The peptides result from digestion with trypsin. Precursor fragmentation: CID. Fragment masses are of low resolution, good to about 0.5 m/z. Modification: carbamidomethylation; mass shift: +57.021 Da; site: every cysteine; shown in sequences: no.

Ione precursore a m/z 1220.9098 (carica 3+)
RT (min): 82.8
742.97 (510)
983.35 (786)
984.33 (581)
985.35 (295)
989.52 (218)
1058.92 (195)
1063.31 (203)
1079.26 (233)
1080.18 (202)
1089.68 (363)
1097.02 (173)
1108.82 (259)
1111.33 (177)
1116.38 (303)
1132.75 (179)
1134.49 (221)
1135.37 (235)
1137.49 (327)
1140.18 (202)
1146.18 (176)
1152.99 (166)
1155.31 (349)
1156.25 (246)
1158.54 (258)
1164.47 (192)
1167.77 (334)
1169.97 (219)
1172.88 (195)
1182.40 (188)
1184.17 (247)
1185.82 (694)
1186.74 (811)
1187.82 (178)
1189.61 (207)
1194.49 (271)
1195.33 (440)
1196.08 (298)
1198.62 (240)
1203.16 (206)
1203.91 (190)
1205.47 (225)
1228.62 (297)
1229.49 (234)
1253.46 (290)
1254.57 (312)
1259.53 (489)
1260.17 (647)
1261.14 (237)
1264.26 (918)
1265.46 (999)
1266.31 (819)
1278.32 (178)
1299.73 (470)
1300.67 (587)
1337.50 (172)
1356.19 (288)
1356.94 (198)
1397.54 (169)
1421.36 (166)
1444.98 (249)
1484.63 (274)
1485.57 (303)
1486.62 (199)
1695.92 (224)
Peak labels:
1484.63: y13+
742.97: y13++
1228.62: y22++
1264.26: y23++
1299.73: y24++
1356.19: y25++
1063.31: b9+
1134.49: b10+
1205.47: b11+
1137.49: b21++
1337.50: b25++
Proposed peptide: VVWSDSFEIAAPSDSYLSAEPGQDVTLTCQLPR and a sodium ion in place of a proton (+21.982 Da), position not fixed by the fragments - 40%
Neutral mass: 3659.708 Da